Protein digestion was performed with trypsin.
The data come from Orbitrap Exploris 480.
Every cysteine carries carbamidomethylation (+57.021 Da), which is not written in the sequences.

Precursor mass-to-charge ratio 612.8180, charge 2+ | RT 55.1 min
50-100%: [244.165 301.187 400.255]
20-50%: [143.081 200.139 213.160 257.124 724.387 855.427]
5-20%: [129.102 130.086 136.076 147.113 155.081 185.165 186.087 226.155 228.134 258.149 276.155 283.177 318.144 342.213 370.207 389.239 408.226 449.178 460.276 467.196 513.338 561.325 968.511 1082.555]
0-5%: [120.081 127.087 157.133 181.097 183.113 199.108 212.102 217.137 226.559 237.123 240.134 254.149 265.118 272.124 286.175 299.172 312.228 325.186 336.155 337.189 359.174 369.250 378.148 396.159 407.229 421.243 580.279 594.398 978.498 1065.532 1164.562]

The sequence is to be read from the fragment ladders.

Precursor neutral mass is 1223.621 Da (m/z 612.8180, charge state 2+).

From a start of water plus a proton (19.018), the y ions read from the C-terminal end:
y1 147.113: +128.095 = K
y2 276.155: +129.042 = E
y3 389.239: +113.084 = L/I
y4 460.276: +71.037 = A
y5 561.325: +101.049 = T
y6 724.387: +163.062 = Y
y7 855.427: +131.040 = M
y8 968.511: +113.084 = L/I
y9 1082.555: +114.044 = N
Spacing between the final y ion and MH+: 142.07 = a mass that would fit A + A

With a proton (1.007) as the starting point, the b ladder from the N-terminus reads:
b2 143.081: +142.074 = a mass that would fit A + A
b3 257.124: +114.043 = N
b4 370.207: +113.083 = L/I

Sequence with mass gaps: <gap 142.074>NLMYTALEK. Each L may be isoleucine.

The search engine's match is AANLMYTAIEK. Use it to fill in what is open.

AA accounts for the 142.074 gap (calc. 142.074).
Total: 1223.622 Da calculated, 1223.621 Da from the precursor.

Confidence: very strong
Fragment assignments: 855.427 (y7) | 257.124 (b3) | 724.387 (y6) | 143.081 (b2) | 129.102 (y1-H2O) | 147.113 (y1) | 561.325 (y5) | 968.511 (y8) | 276.155 (y2) | 460.276 (y4) | 389.239 (y3) | 342.213 (a4) | 370.207 (b4) | 318.144 (int. YTA-H2O) | 1082.555 (y9) | 136.076 (Y immonium) | 130.086 (y1-NH3) | 467.196 (int. MYTA) | 336.155 (int. YTA) | 299.172 (int. ANL) | 359.174 (int. NLM) | 396.159 (int. MYT) | 378.148 (int. MYT-H2O) | 286.175 (int. TAI) | 1065.532 (y9-NH3)